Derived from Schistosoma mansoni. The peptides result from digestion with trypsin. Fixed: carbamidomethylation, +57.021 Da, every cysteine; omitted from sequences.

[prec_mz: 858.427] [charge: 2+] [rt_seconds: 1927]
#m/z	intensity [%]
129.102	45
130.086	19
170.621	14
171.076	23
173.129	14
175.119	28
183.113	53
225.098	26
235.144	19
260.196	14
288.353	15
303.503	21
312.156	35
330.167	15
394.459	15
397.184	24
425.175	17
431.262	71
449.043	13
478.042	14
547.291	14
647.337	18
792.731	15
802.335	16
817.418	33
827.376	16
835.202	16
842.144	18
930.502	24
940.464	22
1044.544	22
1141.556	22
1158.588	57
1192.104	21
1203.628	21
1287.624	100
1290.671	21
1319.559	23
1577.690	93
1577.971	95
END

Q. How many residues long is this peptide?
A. 15 residues in total.

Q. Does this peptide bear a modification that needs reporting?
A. No modification to report.

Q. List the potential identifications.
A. LSEVENNLNAAEKER (very likely, 90%)

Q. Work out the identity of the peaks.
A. y11 (1287.624), y10 (1158.588), b2-H2O (183.113), b3-H2O (312.156), y7 (817.418), y1 (175.119), y8 (930.502), y9 (1044.544), y10-NH3 (1141.556), b3 (330.167), a2 (173.129)

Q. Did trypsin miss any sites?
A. Yes, 1; the enzyme did not cut after K13.

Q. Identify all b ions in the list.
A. b3.

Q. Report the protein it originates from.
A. Centromere protein F (A0A3Q0KEB6), residues 649 to 663 (shared; other genes: 2).